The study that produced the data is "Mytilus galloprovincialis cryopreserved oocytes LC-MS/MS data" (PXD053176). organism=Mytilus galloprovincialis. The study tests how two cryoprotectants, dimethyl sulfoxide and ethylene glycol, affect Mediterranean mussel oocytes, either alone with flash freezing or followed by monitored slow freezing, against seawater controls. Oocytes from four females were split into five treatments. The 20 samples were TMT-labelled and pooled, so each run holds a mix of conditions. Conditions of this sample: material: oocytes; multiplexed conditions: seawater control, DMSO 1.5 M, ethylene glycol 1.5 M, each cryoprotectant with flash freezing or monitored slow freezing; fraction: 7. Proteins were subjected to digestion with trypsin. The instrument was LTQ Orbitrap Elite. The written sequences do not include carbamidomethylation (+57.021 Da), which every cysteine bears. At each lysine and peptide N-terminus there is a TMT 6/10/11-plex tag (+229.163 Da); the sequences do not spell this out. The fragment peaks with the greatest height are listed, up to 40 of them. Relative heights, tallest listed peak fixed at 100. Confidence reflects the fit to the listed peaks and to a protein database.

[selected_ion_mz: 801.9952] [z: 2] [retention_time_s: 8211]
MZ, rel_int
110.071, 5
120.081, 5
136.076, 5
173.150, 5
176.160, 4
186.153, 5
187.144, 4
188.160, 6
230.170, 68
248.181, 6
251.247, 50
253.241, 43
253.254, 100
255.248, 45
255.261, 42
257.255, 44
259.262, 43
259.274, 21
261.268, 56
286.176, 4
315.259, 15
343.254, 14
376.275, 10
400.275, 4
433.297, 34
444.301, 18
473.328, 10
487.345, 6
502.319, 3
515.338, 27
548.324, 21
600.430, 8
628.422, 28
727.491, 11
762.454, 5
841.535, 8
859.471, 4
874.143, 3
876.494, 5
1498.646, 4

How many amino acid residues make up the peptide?
A total of 11 residues.

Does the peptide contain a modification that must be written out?
Yes. Modification entry: deamidation on N9.

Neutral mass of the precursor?
With 1.00728 as the proton mass, (m/z − 1.00728) × 2 = 1601.976 Da.

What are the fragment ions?
230.170 -> whole tag, 286.176 -> TAL internal, 315.259 -> a1, 343.254 -> b1, 376.275 -> y1, 433.297 -> y2, 444.301 -> b2, 487.345 -> a3, 515.338 -> b3, 548.324 -> y3, 600.430 -> a4, 628.422 -> b4, 727.491 -> b5, 762.454 -> y5, 841.535 -> b6, 859.471 -> y6-NH3, 876.494 -> y6

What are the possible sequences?
LTALVNTIN[Deamidated]GK, 0.99

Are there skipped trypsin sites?
It has none.

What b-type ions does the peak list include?
b1, b2, b3, b4, b5 and b6.